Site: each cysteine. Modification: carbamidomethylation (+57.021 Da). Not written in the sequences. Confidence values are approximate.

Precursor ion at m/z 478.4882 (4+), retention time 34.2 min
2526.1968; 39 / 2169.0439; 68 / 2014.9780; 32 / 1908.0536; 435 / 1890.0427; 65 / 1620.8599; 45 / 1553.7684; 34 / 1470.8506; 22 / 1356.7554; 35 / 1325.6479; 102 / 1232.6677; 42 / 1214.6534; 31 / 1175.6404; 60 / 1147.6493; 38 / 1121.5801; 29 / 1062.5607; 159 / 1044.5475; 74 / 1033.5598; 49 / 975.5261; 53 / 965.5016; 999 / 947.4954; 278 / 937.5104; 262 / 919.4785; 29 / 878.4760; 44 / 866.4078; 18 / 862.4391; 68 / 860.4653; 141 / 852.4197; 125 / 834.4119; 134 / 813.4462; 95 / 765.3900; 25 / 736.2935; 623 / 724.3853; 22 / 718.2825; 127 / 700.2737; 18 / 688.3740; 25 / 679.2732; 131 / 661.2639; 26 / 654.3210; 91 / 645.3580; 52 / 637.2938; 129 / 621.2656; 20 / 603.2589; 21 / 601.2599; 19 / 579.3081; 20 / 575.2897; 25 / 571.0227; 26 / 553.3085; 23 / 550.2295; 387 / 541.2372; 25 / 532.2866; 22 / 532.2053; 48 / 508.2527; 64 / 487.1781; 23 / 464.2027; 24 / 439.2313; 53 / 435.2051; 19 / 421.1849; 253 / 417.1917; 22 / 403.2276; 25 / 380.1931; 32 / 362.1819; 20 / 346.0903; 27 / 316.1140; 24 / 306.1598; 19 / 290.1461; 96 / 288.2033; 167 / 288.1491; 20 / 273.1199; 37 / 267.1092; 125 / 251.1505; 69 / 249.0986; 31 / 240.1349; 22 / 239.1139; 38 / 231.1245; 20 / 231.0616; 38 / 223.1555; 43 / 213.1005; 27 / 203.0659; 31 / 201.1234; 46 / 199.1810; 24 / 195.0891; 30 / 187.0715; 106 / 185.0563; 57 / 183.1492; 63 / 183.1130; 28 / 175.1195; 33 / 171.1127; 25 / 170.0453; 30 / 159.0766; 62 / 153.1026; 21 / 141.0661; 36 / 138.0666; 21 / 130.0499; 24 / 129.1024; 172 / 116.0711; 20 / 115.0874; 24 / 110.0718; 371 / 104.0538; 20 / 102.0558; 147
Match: HELQEKLSPLGEEMRD, probability 0.99
Formula: C80H131N23O29S; Monoisotopic mass: 1909.9204 Da; Precursor error: +1.7 ppm; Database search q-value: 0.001; Protein's organism: Homo sapiens; Neutral mass: 1909.924 Da
Ions assigned: {"102.0558": "E immonium", "104.0538": "M immonium", "110.0718": "H immonium", "159.0766": "internal GE-28", "171.1127": "internal LG", "183.1130": "internal LS-18", "187.0715": "internal GE", "201.1234": "internal LS", "239.1139": "a2", "249.0986": "b2-18", "267.1092": "b2", "273.1199": "y2-17", "288.1491": "internal MR", "290.1461": "y2", "316.1140": "internal GEE", "362.1819": "b3-18", "380.1931": "b3", "417.1917": "internal EMR", "421.1849": "y3", "508.2527": "b4", "550.2295": "y4", "637.2938": "b5", "661.2639": "y5-18", "679.2732": "y5", "718.2825": "y6-18", "736.2935": "y6", "765.3900": "b6", "860.4653": "b7-18", "878.4760": "b7", "937.5104": "a8", "947.4954": "b8-18", "965.5016": "b8", "1044.5475": "b9-18", "1062.5607": "b9", "1147.6493": "a10", "1175.6404": "b10", "1214.6534": "b11-18", "1232.6677": "b11"}

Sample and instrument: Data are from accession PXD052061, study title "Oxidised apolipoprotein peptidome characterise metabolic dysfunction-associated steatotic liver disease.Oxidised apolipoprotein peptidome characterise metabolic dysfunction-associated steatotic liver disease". The sample is from Homo sapiens. The sample: material: serum. Prep note: protease digestion skipped. The spectra were recorded on Q Exactive.